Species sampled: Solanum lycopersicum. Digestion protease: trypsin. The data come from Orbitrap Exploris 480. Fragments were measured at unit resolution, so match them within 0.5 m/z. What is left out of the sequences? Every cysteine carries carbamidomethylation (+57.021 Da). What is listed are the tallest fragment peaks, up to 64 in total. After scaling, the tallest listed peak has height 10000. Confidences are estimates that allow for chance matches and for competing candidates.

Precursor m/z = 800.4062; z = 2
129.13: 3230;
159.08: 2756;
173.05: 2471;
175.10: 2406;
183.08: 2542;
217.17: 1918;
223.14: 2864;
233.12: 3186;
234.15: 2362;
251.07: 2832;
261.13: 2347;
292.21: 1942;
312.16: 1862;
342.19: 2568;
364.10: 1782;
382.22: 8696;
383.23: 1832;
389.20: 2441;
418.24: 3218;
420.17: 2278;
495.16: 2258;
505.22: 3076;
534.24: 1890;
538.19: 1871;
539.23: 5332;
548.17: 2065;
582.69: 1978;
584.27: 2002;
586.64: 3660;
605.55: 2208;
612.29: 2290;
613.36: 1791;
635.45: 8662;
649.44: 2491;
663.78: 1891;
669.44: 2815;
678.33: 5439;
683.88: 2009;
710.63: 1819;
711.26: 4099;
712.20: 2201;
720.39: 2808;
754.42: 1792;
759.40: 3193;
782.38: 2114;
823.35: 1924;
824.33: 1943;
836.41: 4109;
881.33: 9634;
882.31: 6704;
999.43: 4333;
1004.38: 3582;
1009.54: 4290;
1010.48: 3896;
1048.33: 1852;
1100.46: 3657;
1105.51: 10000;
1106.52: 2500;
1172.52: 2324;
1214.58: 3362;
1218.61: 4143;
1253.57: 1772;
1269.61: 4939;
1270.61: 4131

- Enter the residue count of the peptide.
  Peptide length = 15 residues.

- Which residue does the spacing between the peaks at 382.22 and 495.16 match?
  It works out to 112.94, which fits leucine or isoleucine (L/I) (residue mass 113.08).

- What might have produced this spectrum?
  LMHLTGTSPEDALSK 0.99

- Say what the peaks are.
  1105.51: y(11)
382.22: b(3)
678.33: y(13)++
1218.61: y(12)
1004.38: y(10)
129.13: y(1)-H2O
418.24: y(4)
759.40: y(7)
669.44: y(13)-H2O++
1106.52: y(11) isotope
234.15: y(2)
495.16: b(4)
683.88: b(13)++
823.35: b(8)-H2O
217.17: a(2)
534.24: b(10)++
383.23: b(3) isotope
754.42: b(7)
364.10: b(3)-H2O
1253.57: b(12)

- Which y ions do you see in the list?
  y2, y4, y7, y10, y11, y12 and y13.

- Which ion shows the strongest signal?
  You are looking at y(11) at m/z 1105.51, which corresponds to the last 11 residues (TGTSPEDALSK), charge 1+.

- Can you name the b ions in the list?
  b3, b4, b7, b10, b12 and b13.